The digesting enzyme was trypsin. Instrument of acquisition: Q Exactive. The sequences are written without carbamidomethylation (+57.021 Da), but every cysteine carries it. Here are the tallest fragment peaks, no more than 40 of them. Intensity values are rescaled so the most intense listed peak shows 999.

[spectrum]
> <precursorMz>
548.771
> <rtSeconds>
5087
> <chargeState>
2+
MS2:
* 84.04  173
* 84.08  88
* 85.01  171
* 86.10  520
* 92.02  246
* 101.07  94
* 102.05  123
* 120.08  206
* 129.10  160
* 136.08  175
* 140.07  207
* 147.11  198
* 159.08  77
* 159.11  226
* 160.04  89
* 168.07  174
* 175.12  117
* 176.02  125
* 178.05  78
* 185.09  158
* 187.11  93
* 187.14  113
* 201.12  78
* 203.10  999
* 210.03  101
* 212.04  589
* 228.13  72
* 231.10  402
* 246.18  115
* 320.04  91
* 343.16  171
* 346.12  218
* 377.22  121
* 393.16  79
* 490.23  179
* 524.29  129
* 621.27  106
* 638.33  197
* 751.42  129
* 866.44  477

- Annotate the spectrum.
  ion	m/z
y_1	147.11
y_2	246.18
y_3	377.22
y_4	524.29
y_5	638.33
y_6	751.42
y_7	866.44
b_2	231.10
b_3	346.12
y_1-H2O	129.10
a_2	203.10
internal IN	228.13
internal DIN	343.16
internal NFM	393.16
internal DINF	490.23
imm E-H2O	84.04
imm K-NH3	84.08
imm L/I	86.10
imm E	102.05
imm F	120.08

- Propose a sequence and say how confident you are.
  - TEDINFMVK: very strong

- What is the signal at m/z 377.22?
  Peak m/z 377.22 -> y_3: the last 3 residues (MVK), charge 1+.

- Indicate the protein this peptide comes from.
  3,4-dihydroxy-2-butanone 4-phosphate synthase (ribB, Q9HWX4), residues 42 to 50.